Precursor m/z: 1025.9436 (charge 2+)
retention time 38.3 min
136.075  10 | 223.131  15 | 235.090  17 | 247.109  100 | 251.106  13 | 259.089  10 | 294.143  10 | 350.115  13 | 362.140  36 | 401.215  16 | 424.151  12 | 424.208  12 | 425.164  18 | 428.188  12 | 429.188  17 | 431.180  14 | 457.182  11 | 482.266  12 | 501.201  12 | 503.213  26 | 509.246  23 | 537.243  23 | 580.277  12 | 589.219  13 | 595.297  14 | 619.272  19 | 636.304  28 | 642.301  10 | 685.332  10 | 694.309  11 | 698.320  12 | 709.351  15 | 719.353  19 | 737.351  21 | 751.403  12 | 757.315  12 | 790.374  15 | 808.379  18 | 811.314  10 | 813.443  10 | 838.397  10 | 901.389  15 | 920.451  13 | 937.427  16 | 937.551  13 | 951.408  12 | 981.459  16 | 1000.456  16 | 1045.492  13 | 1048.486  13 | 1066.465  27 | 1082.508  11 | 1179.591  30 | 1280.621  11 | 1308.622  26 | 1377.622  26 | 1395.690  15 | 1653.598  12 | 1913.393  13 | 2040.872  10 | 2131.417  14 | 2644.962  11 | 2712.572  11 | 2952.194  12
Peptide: NHDGIVTAEELESYMDPM
Match confidence: high
Runners-up: none close
Chemical formula: C86H131N21O33S2
Error: +3.3 ppm
Matched intensity: 52%
Cleavages seen: 13 of 17
Taxon: Homo sapiens
Observed mass: 2049.873 Da
Identified fragments: {"y2": 247.109, "y3": 362.140, "b4": 424.151, "b5": 537.243, "b6": 636.304, "b7": 737.351, "b8": 808.379, "b9": 937.427, "b10": 1066.465, "b11": 1179.591, "b12": 1308.622, "b13++": 698.320, "b17++": 951.408, "b2-NH3": 235.090, "b3-NH3": 350.115, "b6-NH3": 619.272, "b7-H2O": 719.353, "b8-H2O": 790.374, "b10-H2O": 1048.486, "b13-H2O": 1377.622, "a5": 509.246, "a7": 709.351, "int EE": 259.089, "int TAEE": 431.180, "imm. Y": 136.075}

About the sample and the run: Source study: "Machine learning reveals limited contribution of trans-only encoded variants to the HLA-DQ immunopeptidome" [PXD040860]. The sample was sourced from Homo sapiens. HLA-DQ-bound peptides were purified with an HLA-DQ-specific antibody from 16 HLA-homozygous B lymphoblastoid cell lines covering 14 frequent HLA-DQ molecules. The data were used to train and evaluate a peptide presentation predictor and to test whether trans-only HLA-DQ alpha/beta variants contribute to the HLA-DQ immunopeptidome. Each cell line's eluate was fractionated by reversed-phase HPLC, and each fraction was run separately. Enzyme field: none; sample not digested. Spectra were acquired on TripleTOF 5600.